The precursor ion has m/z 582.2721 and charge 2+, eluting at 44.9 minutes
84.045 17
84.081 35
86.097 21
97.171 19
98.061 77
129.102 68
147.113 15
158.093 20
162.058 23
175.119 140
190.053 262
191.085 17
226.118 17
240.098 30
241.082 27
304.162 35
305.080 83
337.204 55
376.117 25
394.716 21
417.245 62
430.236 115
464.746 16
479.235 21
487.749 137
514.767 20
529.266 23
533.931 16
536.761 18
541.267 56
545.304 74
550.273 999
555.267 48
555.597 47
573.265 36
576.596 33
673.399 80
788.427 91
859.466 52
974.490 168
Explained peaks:
550.273	precursor-64^2+
190.053	b1
974.490	y8
175.119	y1
487.749	y8^2+
430.236	y7^2+
788.427	y6
305.080	b2
673.399	y5
545.304	y4
417.245	y3
337.204	y5^2+
859.466	y7
573.265	precursor-18^2+
84.081	immonium K-17
304.162	y2
241.082	b2-64
376.117	b3
162.058	a1
479.235	y8-17^2+
394.716	y6^2+
86.097	immonium L/I
158.093	y1-17
84.045	immonium E-18
Peptide matches:
- (ac)-M(ox)DADKQLER - 99%
Modified residues: acetylation on the N-terminus and oxidation on M1
Error: +0.7 ppm
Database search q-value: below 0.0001
Species: Drosophila melanogaster
Order not fixed by the main ion series: none

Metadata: Species sampled: Drosophila melanogaster. Sample conditions: strain: S2R+; material: cells; genotype: control knockdown (lacZ dsRNA). Protease: trypsin. Which instrument and fragmentation? Q Exactive Plus and HCD.